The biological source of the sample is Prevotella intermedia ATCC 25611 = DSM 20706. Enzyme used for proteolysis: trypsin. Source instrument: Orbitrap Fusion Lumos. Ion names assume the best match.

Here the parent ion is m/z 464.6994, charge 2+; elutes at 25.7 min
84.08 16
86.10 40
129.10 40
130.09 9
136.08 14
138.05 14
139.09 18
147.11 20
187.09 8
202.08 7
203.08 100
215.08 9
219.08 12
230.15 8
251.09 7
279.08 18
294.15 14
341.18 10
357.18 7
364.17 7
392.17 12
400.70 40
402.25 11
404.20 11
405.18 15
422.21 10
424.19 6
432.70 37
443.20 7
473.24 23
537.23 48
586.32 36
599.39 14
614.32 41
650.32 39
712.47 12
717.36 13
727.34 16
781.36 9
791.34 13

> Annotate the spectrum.
y1 = 147.11, y2 = 294.15, y3 = 422.21, y4 = 537.23, y5 = 650.32, y6 = 781.36, b2 = 279.08, b3 = 392.17, y1-H2O = 129.10, y1-NH3 = 130.09, y2-CH4SO = 230.15, y3-H2O = 404.20, y3-NH3 = 405.18, y4-CH4SO = 473.24, y5-CH4SO = 586.32, y6-CH4SO = 717.36, b2-CH4SO = 215.08, b4-CH4SO = 443.20, a2 = 251.09, a3 = 364.17, precursor-CH4SO++ = 432.70, int. IDQ = 357.18, Imm-K-NH3 = 84.08, Imm-L/I = 86.10

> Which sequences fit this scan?
M[Oxidation]MIDQM[Oxidation]K 95%

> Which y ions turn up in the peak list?
y1, y2, y3, y4, y5 and y6.

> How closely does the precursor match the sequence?
That is an error of -2.3 ppm, since the calculated m/z is 464.7005.

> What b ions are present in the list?
b2 and b3.